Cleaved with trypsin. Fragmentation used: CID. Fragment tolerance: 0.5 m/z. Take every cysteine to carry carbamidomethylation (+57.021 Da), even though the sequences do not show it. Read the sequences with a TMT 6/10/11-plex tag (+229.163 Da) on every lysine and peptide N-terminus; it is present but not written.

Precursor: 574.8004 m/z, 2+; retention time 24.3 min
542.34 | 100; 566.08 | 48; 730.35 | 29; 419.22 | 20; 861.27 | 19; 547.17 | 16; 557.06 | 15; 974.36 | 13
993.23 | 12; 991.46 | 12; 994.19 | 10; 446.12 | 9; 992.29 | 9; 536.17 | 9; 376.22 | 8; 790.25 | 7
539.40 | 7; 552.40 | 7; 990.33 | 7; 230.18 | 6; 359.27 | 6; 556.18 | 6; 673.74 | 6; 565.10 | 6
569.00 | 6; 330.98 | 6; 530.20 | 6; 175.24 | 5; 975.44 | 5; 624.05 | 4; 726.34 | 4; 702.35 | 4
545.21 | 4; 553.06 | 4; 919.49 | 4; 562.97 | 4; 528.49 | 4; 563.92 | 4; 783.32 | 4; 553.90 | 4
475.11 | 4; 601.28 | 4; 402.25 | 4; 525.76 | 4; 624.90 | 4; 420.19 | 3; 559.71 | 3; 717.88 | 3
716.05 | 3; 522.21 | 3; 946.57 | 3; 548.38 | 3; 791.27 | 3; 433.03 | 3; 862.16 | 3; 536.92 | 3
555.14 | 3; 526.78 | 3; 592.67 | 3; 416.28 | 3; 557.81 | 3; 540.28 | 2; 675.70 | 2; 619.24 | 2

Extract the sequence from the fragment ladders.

Neutral mass 1147.586 Da (precursor m/z 574.8004, 2+).

The y-ion series, read from the C-terminus, with a start of 19.018 (water plus a proton):
y1 175.24: +156.22 = R
y3 419.22: +243.98 = a gap (could be D + E, or F + P, or L/I + M, or M(+15.99) + P, in either order)
y5 619.24: +200.02 = a gap (could be A + E, or L/I + S, or T + V, in either order)
y7 790.25: +171.01 = a gap (could be G + N, in either order)
Going from the last y ion to the whole peptide (MH+): 358.34 = E with the terminal +229.16

b series read N-terminus first; origin at a proton (1.007):
b1 359.27: +358.26 = E with the terminal +229.16
b2 416.28: +57.01 = G
b 730.35: +314.07 = a gap (could be Q + W, in either order)
b 861.27: +130.92 = M
b 974.36: +113.09 = L/I
From the last b ion to the whole peptide (MH+ - H2O): 156.22 = R

From b 416.28, y 619.24 and the neutral mass: 114.08 = N

Combined: EGN<200.02>MLR. These steps give only the mass of each gap. Read L as L or I.

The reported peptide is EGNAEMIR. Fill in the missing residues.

The gap of 200.02 is AE, calculated 200.080.
Calculated mass 1147.586 Da; observed 1147.586 Da.

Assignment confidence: very strong, 98%
Peak identities:
ion	m/z
y1	175.24
y3	419.22
y5	619.24
y7	790.25
b1	359.27
b2	416.28
b5	730.35
b6	861.27
b7	974.36
y3-NH3	402.25
precursor-H2O²⁺	566.08
y3+i	420.19
y7+i	791.27
b6+i	862.16
b7+i	975.44